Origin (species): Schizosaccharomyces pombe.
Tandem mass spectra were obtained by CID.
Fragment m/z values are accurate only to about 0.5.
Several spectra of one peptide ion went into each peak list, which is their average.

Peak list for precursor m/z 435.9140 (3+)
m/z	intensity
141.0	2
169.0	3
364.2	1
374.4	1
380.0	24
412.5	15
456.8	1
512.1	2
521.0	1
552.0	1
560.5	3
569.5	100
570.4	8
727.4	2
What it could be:
#1 APPQGKPENVLR 0.90
Source protein: Eukaryotic translation initiation factor 3 subunit A (tif32, O74760); Taxon: Schizosaccharomyces pombe
Identified fragments: 569.5: y10^2 | 380.0: y10^3 | 412.5: y11^3 | 560.5: y10-H2O^2 | 169.0: b2 | 727.4: y6